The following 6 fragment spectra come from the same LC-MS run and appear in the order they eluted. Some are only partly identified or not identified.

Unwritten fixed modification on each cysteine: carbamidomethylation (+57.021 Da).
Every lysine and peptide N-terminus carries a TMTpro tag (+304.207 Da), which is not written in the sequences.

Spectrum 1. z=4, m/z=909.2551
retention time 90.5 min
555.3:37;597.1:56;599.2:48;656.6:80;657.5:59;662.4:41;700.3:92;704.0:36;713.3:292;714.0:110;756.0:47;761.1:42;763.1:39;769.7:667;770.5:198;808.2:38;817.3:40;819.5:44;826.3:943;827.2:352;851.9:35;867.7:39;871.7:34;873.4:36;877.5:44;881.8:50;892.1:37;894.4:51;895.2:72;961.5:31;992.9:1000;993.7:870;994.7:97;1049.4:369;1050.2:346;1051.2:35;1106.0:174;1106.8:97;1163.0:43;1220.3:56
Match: HIAQLAGNSDLILPVPAFNVIN[+0.9840]GGSHAGNK - 40%; HIAQLAGNSDLILPVPAFN[+0.9840]VINGGSHAGNK - 10%; HIAQLAGNSDLILPVPAFNVINGGSHAGN[+0.9840]K - 10%
The peaks do not settle the modification site.
Measured neutral mass: 3632.991 Da
Fragment matches for the first candidate: 713.3 b11²⁺, 769.7 b12²⁺, 826.3 b13²⁺, 867.7 b5, 894.4 y15²⁺, 992.9 y17²⁺, 1049.4 y18²⁺, 1106.0 y19²⁺

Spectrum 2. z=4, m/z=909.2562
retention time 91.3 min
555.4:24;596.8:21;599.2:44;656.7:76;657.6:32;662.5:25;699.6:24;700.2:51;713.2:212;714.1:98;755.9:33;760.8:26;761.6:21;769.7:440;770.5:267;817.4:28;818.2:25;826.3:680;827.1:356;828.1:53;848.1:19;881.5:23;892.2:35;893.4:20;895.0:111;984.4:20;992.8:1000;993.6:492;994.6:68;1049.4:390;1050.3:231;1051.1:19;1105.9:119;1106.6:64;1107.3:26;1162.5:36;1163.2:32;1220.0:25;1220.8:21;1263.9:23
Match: HIAQLAGNSDLILPVPAFNVIN[+0.9840]GGSHAGNK - 35%; HIAQLAGNSDLILPVPAFNVINGGSHAGN[+0.9840]K - 10%; HIAQLAGNSDLILPVPAFN[+0.9840]VINGGSHAGNK - 10%
The peaks do not settle the modification site.
Measured neutral mass: 3632.996 Da
Fragment matches for the first candidate: 555.4 b2, 713.2 b11²⁺, 769.7 b12²⁺, 826.3 b13²⁺, 992.8 y17²⁺, 1049.4 y18²⁺, 1105.9 y19²⁺, 1220.0 y21²⁺

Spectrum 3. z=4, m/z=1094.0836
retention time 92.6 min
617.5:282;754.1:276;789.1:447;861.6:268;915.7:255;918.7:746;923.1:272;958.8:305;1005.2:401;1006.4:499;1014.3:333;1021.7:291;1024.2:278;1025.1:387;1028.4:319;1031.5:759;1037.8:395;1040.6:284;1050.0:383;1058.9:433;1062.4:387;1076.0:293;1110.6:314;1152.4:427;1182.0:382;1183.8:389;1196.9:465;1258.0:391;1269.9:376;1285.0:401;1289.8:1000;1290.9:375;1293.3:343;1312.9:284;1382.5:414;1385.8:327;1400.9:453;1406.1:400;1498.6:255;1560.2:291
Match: AQLDYVDLYLIHSPMSLKPGEELSPTDEN[+0.9840]GK - 55%
Measured neutral mass: 4372.305 Da
Fragment matches: 617.5 b3, 915.7 y20-H2O³⁺, 918.7 b13²⁺, 1076.0 b16²⁺, 1152.4 y8, 1269.9 y18²⁺, 1312.9 y19²⁺, 1385.8 b9, 1498.6 b10

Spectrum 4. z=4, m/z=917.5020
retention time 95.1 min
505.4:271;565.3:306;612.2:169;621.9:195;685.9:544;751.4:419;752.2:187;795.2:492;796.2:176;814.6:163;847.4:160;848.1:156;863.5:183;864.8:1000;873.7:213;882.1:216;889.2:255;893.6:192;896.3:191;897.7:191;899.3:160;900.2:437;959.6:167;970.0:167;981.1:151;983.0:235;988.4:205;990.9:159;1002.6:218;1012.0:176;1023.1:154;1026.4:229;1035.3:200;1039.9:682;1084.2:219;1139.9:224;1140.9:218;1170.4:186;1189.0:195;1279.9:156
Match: TVPPAVTGITFLSGGQSEEEASIN[+0.9840]LNAINK - 30%; TVPPAVTGITFLSGGQSEEEASINLN[+0.9840]AINK - 25%; TVPPAVTGITFLSGGQSEEEASINLNAINK via the M+1 peak - 15%; TVPPAVTGITFLSGGQ[+0.9840]SEEEASINLNAINK - 5%
Measured neutral mass: 3665.979 Da
Fragment matches for the first candidate: 505.4 b2, 565.3 y2, 795.2 b13²⁺, 863.5 y5, 959.6 b17²⁺ or y6-NH3, 983.0 y15²⁺, 1012.0 y16²⁺, 1039.9 y17²⁺, 1189.0 b21²⁺, 1279.9 b23-H2O²⁺

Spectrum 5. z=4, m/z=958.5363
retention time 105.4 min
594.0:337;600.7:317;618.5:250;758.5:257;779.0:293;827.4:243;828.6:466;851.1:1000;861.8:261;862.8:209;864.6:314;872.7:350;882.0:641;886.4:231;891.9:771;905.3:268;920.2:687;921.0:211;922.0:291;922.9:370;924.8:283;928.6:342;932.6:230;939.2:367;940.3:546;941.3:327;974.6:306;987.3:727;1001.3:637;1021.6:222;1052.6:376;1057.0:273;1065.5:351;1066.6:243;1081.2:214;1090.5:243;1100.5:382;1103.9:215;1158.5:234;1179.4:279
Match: ISLPLPNFSSLNLRETN[+0.9840]LDSLPLVDTHSK via the M+1 peak - 25%; ISLPLPNFSSLN[+0.9840]LRETNLDSLPLVDTHSK via the M+1 peak - 5%
Measured neutral mass: 3830.116 Da (M+1 peak)
Fragment matches for the first candidate: 618.5 b3, 758.5 y11²⁺ or y4-H2O, 828.6 b5, 872.7 y13²⁺, 922.9 y14²⁺, 987.3 y15²⁺, 1021.6 b7-H2O, 1065.5 y16²⁺, 1158.5 b18²⁺, 1179.4 y18²⁺

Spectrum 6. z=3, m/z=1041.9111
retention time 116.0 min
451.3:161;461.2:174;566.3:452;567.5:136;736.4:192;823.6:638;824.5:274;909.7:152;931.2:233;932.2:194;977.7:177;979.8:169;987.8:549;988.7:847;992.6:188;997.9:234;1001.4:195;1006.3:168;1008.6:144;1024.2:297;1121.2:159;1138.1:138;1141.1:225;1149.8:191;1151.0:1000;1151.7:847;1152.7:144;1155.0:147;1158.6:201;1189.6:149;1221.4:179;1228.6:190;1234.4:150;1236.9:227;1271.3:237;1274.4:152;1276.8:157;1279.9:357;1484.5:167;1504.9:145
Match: GVPQIEVTFDIDAN[+0.9840]GILNVSAVDK - 60%; GVPQ[+0.9840]IEVTFDIDANGILNVSAVDK - 25%
The peaks do not settle the modification site.
Measured neutral mass: 3122.711 Da
Fragment matches for the first candidate: 451.3 y1, 461.2 b2, 566.3 y2, 567.5 y2 isotope, 736.4 y4, 823.6 y5, 824.5 y5 isotope, 987.8 b16²⁺, 1149.8 y8, 1151.0 b19²⁺, 1221.4 b21-H2O²⁺, 1279.9 b22²⁺

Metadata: The sample analysed here came from Homo sapiens. Conditions of this sample: material: retina (macular punch inferior to fovea); mixed in multiplex: post-mortem interval 12 h and 18 h, 7 donors; fraction: high pH fraction 90% acetonitrile. Digestion: trypsin. MS/MS on Orbitrap Eclipse, fragmentation by CID. Fragment m/z values are accurate only to about 0.5.